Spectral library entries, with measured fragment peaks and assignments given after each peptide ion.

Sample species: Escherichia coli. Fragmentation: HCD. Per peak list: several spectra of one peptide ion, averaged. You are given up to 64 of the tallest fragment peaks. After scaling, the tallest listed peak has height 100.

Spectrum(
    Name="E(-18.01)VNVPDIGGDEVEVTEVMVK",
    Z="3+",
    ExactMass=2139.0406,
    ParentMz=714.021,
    mz_array=[1504.756, 1391.677, 1334.651, 1162.601, 1033.560, 934.494, 912.401, 858.923, 852.483, 805.453, 706.383, 684.284, 605.334, 583.326, 555.242, 476.293, 424.220, 413.204, 397.223, 396.226, 383.193, 379.198, 377.223, 344.183, 329.099, 326.162, 325.151, 312.156, 298.177, 297.157, 284.125, 280.130, 263.140, 246.182, 244.130, 231.097, 230.115, 229.156, 228.135, 227.103, 226.119, 217.135, 215.140, 213.088, 212.105, 211.144, 211.109, 201.124, 200.140, 199.109, 197.129, 187.145, 186.124, 185.165, 185.093, 183.150, 183.113, 175.120, 173.129, 169.134, 169.098, 155.082, 147.113, 147.077],
    intensity_array=[4, 14, 5, 5, 8, 24, 8, 12, 6, 15, 20, 11, 7, 5, 13, 9, 15, 6, 7, 35, 6, 10, 12, 8, 7, 13, 100, 4, 7, 5, 7, 4, 5, 9, 23, 4, 13, 43, 5, 8, 8, 7, 19, 44, 7, 9, 26, 11, 4, 4, 5, 7, 23, 4, 10, 12, 29, 5, 4, 5, 8, 5, 10, 4],
    assignment=["y14", "y13", "y12", "y10", "y9", "y8", "", "y16^2", "", "y7", "y6", "", "y5", "", "int PDIGGD", "y4", "b4", "", "a4 13C", "a4", "int PDIG", "", "y3", "", "", "", "b3", "int VPD", "", "a3", "", "", "", "y2", "", "int TE", "", "y2-NH3", "int IGG", "", "", "", "", "int PD", "", "", "b2", "int VT", "", "", "int VP", "", "", "", "int PD-CO", "", "a2", "", "int VT-CO", "int VP-CO", "", "", "y1", ""]
)
Probability correct: 99%